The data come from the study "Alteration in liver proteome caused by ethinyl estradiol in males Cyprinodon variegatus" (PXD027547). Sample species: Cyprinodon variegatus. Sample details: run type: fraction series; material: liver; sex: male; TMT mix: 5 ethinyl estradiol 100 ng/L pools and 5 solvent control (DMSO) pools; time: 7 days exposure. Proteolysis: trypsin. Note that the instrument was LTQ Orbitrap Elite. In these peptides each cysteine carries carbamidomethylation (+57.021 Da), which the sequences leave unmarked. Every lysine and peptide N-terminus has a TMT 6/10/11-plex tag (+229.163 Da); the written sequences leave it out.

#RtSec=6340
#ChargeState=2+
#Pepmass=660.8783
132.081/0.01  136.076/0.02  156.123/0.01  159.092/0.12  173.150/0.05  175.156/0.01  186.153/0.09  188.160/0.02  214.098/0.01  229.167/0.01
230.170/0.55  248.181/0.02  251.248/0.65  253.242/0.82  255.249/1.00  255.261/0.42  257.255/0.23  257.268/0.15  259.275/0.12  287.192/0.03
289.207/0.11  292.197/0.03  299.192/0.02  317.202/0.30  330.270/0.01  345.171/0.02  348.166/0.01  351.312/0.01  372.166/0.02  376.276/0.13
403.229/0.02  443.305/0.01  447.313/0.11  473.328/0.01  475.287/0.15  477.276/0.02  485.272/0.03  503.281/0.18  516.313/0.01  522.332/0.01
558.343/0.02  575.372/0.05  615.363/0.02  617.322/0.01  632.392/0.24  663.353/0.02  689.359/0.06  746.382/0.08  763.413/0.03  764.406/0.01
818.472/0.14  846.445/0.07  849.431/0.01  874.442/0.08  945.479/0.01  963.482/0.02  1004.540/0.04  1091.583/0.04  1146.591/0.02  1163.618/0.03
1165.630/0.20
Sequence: SWWGQAK
Match confidence: confident
Chemical formula: C57[13C]8H95N13[15N]2O14
Calculated mass: 1319.7392 Da
Mass error: +2.2 ppm
Cleavages seen: 6 of 6
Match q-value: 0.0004
Measured neutral mass: 1319.742 Da
Residues whose order the peaks leave open: none
Labelled peaks: 376.276 -> y1, 447.313 -> y2, 575.372 -> y3, 632.392 -> y4, 818.472 -> y5, 317.202 -> b1, 503.281 -> b2, 689.359 -> b3, 746.382 -> b4, 874.442 -> b5, 945.479 -> b6, 558.343 -> y3-NH3, 615.363 -> y4-NH3, 485.272 -> b2-H2O, 289.207 -> a1, 475.287 -> a2, 846.445 -> a5, 372.166 -> int(WGQ), 159.092 -> imm W, 230.170 -> intact tag